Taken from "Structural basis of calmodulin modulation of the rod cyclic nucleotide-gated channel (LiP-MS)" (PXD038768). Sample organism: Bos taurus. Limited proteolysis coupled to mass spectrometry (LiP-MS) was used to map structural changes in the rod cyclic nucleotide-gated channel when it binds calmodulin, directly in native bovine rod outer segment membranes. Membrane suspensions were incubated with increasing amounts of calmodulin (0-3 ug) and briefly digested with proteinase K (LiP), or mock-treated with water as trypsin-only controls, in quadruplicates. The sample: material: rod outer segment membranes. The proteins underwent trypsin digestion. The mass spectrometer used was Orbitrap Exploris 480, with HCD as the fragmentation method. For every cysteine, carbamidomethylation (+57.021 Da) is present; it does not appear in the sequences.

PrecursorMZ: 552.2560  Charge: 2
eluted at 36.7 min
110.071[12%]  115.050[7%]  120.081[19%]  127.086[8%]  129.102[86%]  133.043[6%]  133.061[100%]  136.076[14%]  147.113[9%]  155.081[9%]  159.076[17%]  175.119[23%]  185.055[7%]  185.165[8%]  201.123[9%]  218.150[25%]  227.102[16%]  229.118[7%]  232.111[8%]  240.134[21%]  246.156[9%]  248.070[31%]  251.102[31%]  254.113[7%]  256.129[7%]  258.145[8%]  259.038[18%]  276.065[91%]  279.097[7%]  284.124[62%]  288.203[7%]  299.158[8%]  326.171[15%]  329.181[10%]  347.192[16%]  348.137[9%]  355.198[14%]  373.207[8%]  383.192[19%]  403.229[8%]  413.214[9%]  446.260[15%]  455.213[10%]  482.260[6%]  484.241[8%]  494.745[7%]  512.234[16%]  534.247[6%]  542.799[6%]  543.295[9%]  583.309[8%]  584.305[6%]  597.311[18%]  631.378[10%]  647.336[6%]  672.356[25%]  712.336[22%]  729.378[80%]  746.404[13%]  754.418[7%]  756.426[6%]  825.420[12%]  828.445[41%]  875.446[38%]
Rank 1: DCVGPEVEKA (near certain)
Modified residues: only the fixed ones; Bonds covered: 7 of 9; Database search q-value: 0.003
Peak assignments: y2 (218.15); y3 (347.19); y4 (446.26); y6 (672.36); y7 (729.38); y8 (828.45); y9^2 (494.75); b2 (276.07); y2-NH3 (201.12); y3-H2O (329.18); a2 (248.07); GPE internal (284.12); PEV internal (326.17); VGPE internal (383.19); PEVE internal (455.21); PEVEK internal (583.31); immonium C(cam) (133.04)